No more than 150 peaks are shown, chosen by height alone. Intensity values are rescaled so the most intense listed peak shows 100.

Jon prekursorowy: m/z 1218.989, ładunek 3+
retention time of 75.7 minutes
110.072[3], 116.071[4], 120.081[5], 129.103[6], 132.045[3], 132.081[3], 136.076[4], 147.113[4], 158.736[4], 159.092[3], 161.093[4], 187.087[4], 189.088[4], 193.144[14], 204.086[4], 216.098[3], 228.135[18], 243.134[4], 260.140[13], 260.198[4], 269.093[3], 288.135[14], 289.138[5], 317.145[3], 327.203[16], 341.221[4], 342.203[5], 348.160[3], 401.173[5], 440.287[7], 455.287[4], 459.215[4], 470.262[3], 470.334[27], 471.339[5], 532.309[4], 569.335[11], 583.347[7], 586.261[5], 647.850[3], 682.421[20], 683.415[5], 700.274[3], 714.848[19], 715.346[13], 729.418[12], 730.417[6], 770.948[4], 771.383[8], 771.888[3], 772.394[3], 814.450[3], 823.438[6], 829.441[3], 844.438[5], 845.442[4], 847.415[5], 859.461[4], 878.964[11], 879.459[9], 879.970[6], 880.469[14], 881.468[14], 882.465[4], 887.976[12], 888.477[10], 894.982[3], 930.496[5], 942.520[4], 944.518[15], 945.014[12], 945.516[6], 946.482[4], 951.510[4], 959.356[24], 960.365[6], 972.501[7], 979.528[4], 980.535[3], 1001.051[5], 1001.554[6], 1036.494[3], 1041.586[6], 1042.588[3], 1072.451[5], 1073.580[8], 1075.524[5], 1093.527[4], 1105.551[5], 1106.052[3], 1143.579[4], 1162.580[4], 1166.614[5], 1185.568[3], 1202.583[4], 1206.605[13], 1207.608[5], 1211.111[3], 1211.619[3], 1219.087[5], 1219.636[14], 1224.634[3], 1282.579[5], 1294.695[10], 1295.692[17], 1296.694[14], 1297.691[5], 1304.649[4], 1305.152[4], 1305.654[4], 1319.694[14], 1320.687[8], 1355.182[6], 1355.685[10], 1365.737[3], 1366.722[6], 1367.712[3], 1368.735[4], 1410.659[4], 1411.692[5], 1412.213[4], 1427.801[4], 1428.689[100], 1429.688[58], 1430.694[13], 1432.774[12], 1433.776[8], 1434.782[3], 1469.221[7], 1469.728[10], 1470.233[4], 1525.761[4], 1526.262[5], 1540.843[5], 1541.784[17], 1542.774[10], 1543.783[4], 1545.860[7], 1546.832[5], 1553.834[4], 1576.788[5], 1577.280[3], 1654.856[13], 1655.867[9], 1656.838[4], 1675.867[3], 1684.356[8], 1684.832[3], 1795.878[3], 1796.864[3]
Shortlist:
1) VQVLELPYVKEELSM[Oxidation]LILLPEETQDGSDPLLK (very strong)
Mods: oxidation on M15 | Molecular formula: C165H272N36O54S | Explained intensity: 51% | From protein: Leukocyte elastase inhibitor isoform X1 (serpinb1, A0AC58I2K6) | Protein positions: 214-245 | Taxon: Danio rerio | Observed mass: 3653.945 Da | Order taken from the database: V1-Q2, P7-Y8, K10-E12, P20-E21, E22-T23, G26-D28, P29-L30
Peak labels: 129.10 (y1-H2O+); 136.08 (imm Y); 147.11 (y1+); 228.14 (b2+); 243.13 (int(LE)); 260.20 (y2+); 327.20 (b3+); 341.22 (int(QVL)); 342.20 (int(VLE)); 348.16 (int(LSM[Oxidation])); 440.29 (b4+); 455.29 (int(VLEL)); 470.26 (int(QVLE)); 470.33 (y4+); 471.34 (y4+ 13C); 569.34 (b5+); 682.42 (b6+); 700.27 (int(PEETQD)); 714.85 (y13++); 715.35 (y13++ 13C); 729.42 (y7+); 730.42 (y7+ 13C); 770.95 (b13++); 771.38 (y14++); 771.89 (y14++ 13C); 772.39 (y14++ 13C2); 814.45 (b14++); 844.44 (y8+); 845.44 (y8+ 13C); 878.96 (b15-H2O++); 879.46 (b15-H2O++ 13C); 887.98 (b15++); 888.48 (b15++ 13C); 942.52 (b8+); 944.52 (b16++); 945.01 (b16++ 13C); 945.52 (b16++ 13C2); 972.50 (y9+); 1001.05 (b17++); 1001.55 (b17++ 13C); 1041.59 (b9+); 1042.59 (b9+ 13C); 1185.57 (y11-NH3+); 1202.58 (y11+); 1410.66 (y13-H2O+); 1427.80 (b12+); 1428.69 (y13+); 1429.69 (y13+ 13C); 1430.69 (y13+ 13C2); 1540.84 (b13+); 1541.78 (y14+); 1542.77 (y14+ 13C); 1543.78 (y14+ 13C2); 1654.86 (y15+); 1655.87 (y15+ 13C)
Likely interfering peptide: TWSQTIDLTADVIGEQVNEWAPFAVGPGHGVQTK, 3+, precursor 1217.94. Ions: 288.14 (b2+); 532.31 (y5+); 823.44 (y8+); 880.47 (y9+); 979.53 (y10+); 1294.70 (y13+); 1365.74 (y14+)

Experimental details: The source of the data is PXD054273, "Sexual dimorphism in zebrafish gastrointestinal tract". Organism(s): Danio rerio. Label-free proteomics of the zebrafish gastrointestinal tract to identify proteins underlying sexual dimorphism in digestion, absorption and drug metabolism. Sample details: material: gastrointestinal tract. The peptides come from proteins digested with trypsin. Instrument: Q Exactive HF, HCD.